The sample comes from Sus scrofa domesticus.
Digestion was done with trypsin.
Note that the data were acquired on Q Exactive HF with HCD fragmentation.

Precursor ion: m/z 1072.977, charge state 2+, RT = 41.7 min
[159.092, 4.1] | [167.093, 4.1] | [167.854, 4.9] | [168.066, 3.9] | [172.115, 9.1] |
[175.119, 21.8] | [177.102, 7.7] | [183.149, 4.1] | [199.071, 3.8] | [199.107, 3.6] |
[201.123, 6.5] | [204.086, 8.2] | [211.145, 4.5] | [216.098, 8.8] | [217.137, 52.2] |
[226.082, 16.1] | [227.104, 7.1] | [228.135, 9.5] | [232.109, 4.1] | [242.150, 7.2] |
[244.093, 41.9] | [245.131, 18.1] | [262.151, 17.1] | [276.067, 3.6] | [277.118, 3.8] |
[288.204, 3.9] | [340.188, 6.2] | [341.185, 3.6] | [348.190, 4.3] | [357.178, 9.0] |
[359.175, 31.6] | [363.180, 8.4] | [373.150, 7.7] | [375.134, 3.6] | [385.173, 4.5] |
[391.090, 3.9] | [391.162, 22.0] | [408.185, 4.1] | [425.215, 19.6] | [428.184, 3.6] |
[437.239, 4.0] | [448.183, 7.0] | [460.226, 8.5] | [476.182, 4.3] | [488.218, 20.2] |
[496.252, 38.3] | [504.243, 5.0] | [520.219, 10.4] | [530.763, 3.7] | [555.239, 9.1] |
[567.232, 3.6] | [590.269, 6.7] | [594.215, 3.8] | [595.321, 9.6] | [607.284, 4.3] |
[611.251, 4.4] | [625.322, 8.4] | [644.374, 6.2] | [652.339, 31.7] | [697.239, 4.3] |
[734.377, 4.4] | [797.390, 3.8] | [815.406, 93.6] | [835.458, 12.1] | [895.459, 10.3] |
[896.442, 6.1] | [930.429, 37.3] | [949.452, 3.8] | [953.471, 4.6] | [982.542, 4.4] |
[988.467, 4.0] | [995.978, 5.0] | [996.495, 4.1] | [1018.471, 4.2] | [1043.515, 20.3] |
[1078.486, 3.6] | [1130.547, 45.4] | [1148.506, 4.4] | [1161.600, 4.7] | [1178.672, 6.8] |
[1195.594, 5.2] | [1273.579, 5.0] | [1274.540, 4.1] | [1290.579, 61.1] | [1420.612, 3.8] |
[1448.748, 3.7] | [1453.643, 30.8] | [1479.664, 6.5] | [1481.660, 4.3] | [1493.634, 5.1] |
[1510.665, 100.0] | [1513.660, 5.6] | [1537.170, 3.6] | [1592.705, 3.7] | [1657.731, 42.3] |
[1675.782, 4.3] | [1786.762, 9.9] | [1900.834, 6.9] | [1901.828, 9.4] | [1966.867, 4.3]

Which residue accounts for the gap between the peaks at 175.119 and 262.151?
A residue mass of 87.032, that of serine (S), matches the observed gap of 87.032.

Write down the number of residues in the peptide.
Number of residues: 18.

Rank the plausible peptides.
  MINEFGYC[+57.0215]SLDYGVAYSR (confidence 0.99)

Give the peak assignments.
  175.119 y1
  201.123 int SL
  216.098 int NE-CO
  217.137 a2
  226.082 int NE-H2O
  228.135 int IN
  244.093 int NE
  245.131 b2
  262.151 y2
  277.118 int EF
  357.178 int INE
  359.175 b3
  373.150 int NEF-H2O
  391.162 int NEF
  408.185 y3-NH3
  425.215 y3
  448.183 int NEFG
  460.226 a4
  476.182 int C[+57.0215]SLD
  488.218 b4
  496.252 y4
  504.243 int INEF
  595.321 y5
  652.339 y6
  797.390 y7-H2O
  815.406 y7
  930.429 y8
  1043.515 y9
  1130.547 y10
  1290.579 y11
  1453.643 y12
  1510.665 y13
  1657.731 y14
  1786.762 y15
  1900.834 y16
  1901.828 y16 isotope

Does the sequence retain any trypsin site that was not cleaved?
No, none.

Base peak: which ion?
The peak at m/z 1510.665 is y13: the last 13 residues (GYCSLDYGVAYSR), charge 1+.